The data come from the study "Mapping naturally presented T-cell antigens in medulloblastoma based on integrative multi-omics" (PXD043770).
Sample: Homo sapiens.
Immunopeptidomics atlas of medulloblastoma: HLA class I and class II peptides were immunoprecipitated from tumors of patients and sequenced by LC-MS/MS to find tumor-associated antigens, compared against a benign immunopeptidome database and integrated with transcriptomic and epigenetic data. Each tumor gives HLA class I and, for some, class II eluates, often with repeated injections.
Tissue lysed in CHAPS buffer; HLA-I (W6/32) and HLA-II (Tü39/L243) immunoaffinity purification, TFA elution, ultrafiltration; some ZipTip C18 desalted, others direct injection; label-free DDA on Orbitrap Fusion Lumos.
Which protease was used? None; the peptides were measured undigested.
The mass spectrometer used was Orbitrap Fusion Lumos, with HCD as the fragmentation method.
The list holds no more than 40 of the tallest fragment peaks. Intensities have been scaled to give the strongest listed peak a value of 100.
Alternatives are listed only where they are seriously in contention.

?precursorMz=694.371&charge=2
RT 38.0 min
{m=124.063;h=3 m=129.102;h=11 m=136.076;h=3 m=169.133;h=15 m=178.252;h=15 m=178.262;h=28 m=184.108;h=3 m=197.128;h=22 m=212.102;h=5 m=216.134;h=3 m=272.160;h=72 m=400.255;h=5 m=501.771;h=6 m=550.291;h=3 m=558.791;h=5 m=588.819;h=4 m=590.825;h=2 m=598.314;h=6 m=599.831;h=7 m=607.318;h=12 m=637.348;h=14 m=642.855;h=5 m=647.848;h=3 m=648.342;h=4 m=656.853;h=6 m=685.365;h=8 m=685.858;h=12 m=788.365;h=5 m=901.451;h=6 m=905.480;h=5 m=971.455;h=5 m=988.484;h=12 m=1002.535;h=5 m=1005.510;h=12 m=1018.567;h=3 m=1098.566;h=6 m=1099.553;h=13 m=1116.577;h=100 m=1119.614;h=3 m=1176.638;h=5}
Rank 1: NPGTFRDLSKPVG
Probability correct: 0.99
Alternative assignments: none close
Formula: C61H98N18O19 | Explained intensity: 77% | Cleavages seen: 10 of 12 | Source protein: Protein FAN (NSMAF, Q92636) | Position in protein: 352-364 | Order not shown by the fragments: F5-D7
Peaks accounted for:
y3	272.16
y4	400.26
y9	1018.57
y10	1119.61
y11	1176.64
y11²⁺	588.82
y12²⁺	637.35
b2	212.10
b7	788.37
b8	901.45
b9	988.48
b10	1116.58
b10²⁺	558.79
b11²⁺	607.32
b12²⁺	656.85
b9-NH3	971.46
b10-H2O	1098.57
b10-NH3	1099.55
b11-H2O²⁺	598.31
b12-H2O²⁺	647.85
b12-NH3²⁺	648.34
a2	184.11
precursor-H2O²⁺	685.37
precursor-NH3²⁺	685.86
int PV-CO	169.13
int PV	197.13
int SK	216.13